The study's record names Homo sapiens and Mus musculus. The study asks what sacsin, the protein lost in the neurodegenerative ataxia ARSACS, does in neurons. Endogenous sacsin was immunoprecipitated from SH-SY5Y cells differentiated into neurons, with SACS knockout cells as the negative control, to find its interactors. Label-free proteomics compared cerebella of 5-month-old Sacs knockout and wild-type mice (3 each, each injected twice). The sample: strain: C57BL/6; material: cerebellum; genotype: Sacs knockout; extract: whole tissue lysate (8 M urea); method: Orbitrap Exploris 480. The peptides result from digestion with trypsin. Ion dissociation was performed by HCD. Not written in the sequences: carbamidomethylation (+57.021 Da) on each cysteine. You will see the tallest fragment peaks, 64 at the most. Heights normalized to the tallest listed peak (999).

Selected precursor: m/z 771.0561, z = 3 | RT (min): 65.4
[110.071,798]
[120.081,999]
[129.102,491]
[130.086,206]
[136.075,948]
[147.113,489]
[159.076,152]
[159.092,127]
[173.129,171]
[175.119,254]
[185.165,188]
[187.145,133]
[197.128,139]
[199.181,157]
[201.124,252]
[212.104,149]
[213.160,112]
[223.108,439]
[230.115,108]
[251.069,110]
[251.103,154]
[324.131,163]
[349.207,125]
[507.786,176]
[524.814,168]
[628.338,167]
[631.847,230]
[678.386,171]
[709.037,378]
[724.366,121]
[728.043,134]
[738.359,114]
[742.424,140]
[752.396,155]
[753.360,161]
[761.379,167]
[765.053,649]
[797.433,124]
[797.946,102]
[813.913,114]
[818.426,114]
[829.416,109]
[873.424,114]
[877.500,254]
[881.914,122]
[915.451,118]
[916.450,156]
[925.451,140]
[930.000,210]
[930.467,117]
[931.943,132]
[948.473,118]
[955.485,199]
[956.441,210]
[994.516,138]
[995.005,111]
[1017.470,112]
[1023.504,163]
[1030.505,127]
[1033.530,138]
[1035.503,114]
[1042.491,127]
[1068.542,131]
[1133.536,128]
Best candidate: EGHEDVAAFLLDHGASLSITTK [90%]
Chemical formula: C101H159N27O35
Explained intensity: 45%
Cleavages seen: 11 of 21
Precursor neutral mass: 2310.146 Da
Residues whose order the peaks leave open: D5-F9, L10-D12, G14-L17
Marked peaks: {"147.113": "y1", "349.207": "y3", "877.500": "y9", "507.786": "y10^2+", "678.386": "y13^2+", "930.000": "y18^2+", "994.516": "y19^2+", "709.037": "y20^3+", "728.043": "y21^3+", "324.131": "b3", "881.914": "b17^2+", "925.451": "b18^2+", "129.102": "y1-H2O", "130.086": "y1-NH3", "916.450": "b18-H2O^2+", "1023.504": "b20-H2O^2+", "159.076": "a2", "765.053": "parent-H2O^3+", "110.071": "imm H", "120.081": "imm F"}